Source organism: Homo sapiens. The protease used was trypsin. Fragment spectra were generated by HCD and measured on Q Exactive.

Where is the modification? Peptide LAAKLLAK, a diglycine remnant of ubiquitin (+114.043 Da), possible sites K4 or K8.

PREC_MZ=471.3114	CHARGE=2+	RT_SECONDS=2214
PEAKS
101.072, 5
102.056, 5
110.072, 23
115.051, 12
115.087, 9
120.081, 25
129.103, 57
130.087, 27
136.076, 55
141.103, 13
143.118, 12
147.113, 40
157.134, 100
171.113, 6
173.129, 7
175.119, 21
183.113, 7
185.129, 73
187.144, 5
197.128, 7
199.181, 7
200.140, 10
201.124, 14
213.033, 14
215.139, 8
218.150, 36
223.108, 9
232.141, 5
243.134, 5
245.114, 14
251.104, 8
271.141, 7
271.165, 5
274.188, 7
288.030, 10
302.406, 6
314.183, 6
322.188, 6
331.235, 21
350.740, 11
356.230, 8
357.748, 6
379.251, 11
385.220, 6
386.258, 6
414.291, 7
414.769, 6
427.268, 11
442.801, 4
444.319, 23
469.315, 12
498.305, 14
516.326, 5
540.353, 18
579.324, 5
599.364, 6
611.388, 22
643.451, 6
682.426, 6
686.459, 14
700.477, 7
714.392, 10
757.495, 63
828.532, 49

K4, not K8, is consistent with y1 at 147.113, y2 at 218.150 and y4 at 444.319. Site assignment: K4 (LAAK(+114.04)LLAK).

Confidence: 99%
Marked peaks: 147.11 is y1, 218.15 is y2, 331.24 is y3, 444.32 is y4, 686.46 is y5, 757.50 is y6, 379.25 is y6^2, 828.53 is y7, 414.77 is y7^2, 185.13 is b2, 498.31 is b4, 611.39 is b5, 129.10 is y1-H2O, 130.09 is y1-NH3, 200.14 is y2-H2O, 201.12 is y2-NH3, 157.13 is a2, 314.18 is AK(+114.04) internal, 356.23 is K(+114.04)L internal, 385.22 is AAK(+114.04) internal, 427.27 is AK(+114.04)L internal, 469.32 is K(+114.04)LL internal, 540.35 is AK(+114.04)LL internal